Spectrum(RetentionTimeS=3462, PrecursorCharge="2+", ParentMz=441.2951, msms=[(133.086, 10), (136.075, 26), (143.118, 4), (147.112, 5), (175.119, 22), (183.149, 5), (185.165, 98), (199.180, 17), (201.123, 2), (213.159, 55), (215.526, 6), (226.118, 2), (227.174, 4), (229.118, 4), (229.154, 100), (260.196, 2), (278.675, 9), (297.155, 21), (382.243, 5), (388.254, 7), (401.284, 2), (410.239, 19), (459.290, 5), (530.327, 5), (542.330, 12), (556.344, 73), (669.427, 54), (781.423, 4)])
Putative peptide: LVLPAGALK (99%)
PTMs: none; Precursor mass error: +1.2 ppm; Matched intensity: 60%; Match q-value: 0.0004; Precursor neutral mass: 880.576 Da; Residues whose order the peaks leave open: L1-V2, G6-A7
Labelled peaks: y1 at 147.112 | a2 at 185.165 | b2 at 213.159 | internal-PAG at 226.118 | y2 at 260.196 | y6++ at 278.675 | internal-PAGA at 297.155 | y4 at 388.254 | internal-PAGAL at 410.239 | y5 at 459.290 | y6 at 556.344 | y7 at 669.427

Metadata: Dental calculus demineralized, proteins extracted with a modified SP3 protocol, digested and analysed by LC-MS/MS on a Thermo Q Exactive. Conditions of this sample: organism: Homo sapiens (ancient); material: dental calculus; extract: demineralized, SP3 protein extraction. The protein sample was treated with trypsin for digestion. The spectra were recorded on Q Exactive.